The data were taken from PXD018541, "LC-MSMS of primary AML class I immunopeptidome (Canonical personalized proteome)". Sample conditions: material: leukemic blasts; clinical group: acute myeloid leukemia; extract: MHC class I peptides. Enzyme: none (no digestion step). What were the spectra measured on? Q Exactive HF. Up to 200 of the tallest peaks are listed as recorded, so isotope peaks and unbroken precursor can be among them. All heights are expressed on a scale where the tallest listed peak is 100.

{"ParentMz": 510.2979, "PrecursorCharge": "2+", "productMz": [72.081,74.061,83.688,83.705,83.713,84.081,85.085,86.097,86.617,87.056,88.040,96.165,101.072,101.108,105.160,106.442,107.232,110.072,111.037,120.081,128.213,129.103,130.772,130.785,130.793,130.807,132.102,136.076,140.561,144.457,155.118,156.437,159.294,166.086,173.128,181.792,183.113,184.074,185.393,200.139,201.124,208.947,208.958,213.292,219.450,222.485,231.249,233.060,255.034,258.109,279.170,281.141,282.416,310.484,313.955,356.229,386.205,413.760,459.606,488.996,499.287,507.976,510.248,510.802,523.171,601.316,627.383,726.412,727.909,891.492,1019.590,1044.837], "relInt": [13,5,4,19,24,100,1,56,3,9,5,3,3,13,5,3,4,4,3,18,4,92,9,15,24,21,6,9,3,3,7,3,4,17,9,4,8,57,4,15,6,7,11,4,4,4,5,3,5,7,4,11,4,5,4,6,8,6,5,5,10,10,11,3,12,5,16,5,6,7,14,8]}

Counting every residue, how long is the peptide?
Residues: 9.

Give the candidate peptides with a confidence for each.
KAADLKNLF (almost certain)

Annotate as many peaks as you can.
84.081 immonium K-NH3, 85.085 immonium K-NH3 M+1, 86.097 immonium L/I, 87.056 immonium N, 88.040 immonium D, 101.108 a1, 120.081 immonium F, 166.086 y1, 183.113 b2-NH3, 200.139 b2, 258.109 int(AAD), 279.170 y2, 356.229 int(LKN), 386.205 b4, 499.287 b5, 627.383 b6, 891.492 y8, 1019.590 precursor

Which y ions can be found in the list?
y1, y2 and y8.